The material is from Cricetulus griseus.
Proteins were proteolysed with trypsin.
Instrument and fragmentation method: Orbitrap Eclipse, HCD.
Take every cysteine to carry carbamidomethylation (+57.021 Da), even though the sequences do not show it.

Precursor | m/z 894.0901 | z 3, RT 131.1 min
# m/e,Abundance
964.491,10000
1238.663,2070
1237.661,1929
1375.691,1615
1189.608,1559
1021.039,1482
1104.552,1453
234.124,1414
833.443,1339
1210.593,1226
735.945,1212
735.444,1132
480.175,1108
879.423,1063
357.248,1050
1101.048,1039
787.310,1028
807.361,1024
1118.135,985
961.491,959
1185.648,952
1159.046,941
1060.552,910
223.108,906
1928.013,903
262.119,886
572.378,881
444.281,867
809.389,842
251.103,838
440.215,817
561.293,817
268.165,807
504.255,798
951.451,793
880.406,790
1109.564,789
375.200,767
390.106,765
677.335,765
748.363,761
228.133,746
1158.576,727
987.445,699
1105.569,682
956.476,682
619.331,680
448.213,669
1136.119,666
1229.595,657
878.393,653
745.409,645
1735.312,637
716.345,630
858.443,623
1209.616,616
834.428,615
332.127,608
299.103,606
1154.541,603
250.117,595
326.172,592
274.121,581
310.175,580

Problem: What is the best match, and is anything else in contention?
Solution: YSNDCLPDLNLWEEMLDKSPIK
Est. probability: 0.99

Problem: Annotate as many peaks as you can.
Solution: 357.248 is y3+; 444.281 is y4+; 572.378 is y5+; 1060.552 is y9+; 1189.608 is y10+; 1375.691 is y11+; 858.443 is y14++; 1928.013 is y16+; 964.491 is y16++; 1021.039 is y17++; 1101.048 is y18++; 1158.576 is y19++; 251.103 is b2+; 480.175 is b4+; 223.108 is a2+; 326.172 is int(LPD); 390.106 is int(NDC); 440.215 is int(PDLN)

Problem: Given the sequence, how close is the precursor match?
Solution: Theory gives m/z 894.0926; the error is then -2.8 ppm.

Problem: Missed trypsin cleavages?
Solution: Missed cleavage count: 1; located after K18.